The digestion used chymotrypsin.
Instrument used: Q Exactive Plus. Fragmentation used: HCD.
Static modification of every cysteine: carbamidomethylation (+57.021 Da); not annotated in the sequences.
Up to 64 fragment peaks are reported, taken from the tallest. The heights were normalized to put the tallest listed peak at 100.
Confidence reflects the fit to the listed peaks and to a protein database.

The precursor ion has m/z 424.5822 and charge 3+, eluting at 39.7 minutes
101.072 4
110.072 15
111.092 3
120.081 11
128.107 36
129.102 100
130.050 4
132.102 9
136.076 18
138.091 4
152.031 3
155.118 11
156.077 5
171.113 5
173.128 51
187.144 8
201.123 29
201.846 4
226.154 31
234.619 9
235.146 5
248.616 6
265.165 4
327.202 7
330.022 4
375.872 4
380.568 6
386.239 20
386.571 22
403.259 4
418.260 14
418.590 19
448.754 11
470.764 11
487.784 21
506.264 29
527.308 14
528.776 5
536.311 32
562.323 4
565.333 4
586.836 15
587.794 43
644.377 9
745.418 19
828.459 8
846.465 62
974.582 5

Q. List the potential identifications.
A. VTPKTTGARVEL - 0.99

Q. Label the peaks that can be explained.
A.
132.102  y1
173.128  a2
201.123  b2
327.202  internal TPK
487.784  y9^2
527.308  y10-H2O^2
536.311  y10^2
586.836  y11^2
644.377  y6
745.418  y7
828.459  y8-H2O
846.465  y8

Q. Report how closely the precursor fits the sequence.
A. The theoretical m/z is 424.5821, which gives an error of +0.2 ppm.

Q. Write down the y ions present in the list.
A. y1, y6, y7, y8, y9, y10 and y11.